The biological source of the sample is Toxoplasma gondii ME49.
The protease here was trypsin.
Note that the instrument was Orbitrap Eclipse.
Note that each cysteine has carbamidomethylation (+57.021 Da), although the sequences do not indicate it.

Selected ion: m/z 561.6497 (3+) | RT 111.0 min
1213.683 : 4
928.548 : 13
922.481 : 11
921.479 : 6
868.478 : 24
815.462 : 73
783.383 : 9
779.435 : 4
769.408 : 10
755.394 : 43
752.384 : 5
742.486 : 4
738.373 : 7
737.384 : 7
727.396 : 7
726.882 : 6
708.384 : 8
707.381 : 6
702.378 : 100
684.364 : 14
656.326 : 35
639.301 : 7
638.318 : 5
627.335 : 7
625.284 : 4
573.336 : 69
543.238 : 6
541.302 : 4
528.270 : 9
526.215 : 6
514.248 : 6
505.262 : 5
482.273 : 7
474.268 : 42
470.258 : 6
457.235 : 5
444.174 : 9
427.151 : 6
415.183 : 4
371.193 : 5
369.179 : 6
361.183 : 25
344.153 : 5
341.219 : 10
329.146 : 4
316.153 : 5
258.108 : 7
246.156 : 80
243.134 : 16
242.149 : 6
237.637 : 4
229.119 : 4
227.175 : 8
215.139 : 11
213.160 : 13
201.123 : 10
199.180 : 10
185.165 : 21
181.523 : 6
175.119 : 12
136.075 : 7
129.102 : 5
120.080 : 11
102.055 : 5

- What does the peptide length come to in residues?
  Length: 15 residues.

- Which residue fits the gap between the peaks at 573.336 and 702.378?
  It works out to 129.042, which fits glutamate (E) (residue mass 129.043).

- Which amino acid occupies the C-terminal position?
  Residue: arginine (R).

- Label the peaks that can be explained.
  702.378	y(6)
246.156	y(2)
815.462	y(7)
573.336	y(5)
755.394	b(7)
474.268	y(4)
656.326	b(6)
361.183	y(3)
868.478	b(8)
185.165	a(2)
243.134	int IE
684.364	y(6)-H2O
213.160	b(2)
928.548	y(8)
175.119	y(1)
215.139	int IE-CO
341.219	b(3)
199.180	int II-CO
201.123	int EV-CO
444.174	int QEAD
227.175	int II
737.384	b(7)-H2O
727.396	a(7)
738.373	b(7)-NH3
258.108	int QE
639.301	b(6)-NH3
726.882	y(13)-H2O++
470.258	b(4)
242.149	int LQ
102.055	Imm-E
638.318	b(6)-H2O
344.153	y(3)-NH3
371.193	int LQE
229.119	int EV
1213.683	y(11)
329.146	int QEA
415.183	int EADV
237.637	y(4)++
541.302	b(5)

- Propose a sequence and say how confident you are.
  VLQEADVIIEVLDAR, confident, 99%

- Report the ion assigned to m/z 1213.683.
  Identity of m/z 1213.683: y(11) - the last 11 residues (ADVIIEVLDAR), charge 1+.

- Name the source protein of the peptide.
  GNL3L/Grn1 GTPase (TGME49_203490, S8GNG8), residues 175 to 189.

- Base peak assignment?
  At m/z 702.378: y(6), corresponding to the last 6 residues (EVLDAR), charge 1+.